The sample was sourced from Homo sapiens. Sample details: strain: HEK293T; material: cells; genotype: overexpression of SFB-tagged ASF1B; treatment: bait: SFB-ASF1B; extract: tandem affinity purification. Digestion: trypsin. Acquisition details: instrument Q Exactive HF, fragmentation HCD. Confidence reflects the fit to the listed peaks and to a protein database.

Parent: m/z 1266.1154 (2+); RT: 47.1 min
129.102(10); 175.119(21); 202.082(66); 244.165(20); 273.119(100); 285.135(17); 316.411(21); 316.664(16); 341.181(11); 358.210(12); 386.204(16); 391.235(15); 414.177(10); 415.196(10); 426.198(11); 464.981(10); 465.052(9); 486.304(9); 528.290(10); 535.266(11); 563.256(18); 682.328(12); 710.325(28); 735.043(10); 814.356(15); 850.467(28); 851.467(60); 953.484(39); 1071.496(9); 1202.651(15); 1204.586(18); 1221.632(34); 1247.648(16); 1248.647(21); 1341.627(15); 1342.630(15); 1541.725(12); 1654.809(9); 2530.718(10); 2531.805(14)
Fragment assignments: 244.165 (y2), 391.235 (y3), 528.290 (y4), 953.484 (y8), 1204.586 (y11), 1541.725 (y14), 1654.809 (y15), 202.082 (b2), 273.119 (b3), 386.204 (b4), 129.102 (y1-18), 358.210 (a4), 414.177 (internal-EHF), 426.198 (internal-PAQE), 563.256 (internal-PAQEH), 710.325 (internal-PAQEHF)
Ranking: {"SNAIFGMGVLAEHGGHPAQEHFPK": 0.90}
Modifications: none
Molecular formula: C113H167N33O32S
Calculated mass: 2530.2176 Da
Precursor mass error: -0.5 ppm
Matched intensity: 49%
Cleavages seen: 10 of 23
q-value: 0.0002
Taxon: Homo sapiens
Order not fixed by the main ion series: S1-N2, F5-V9, A11-H13, G14-H16, P17-E20, P23-K24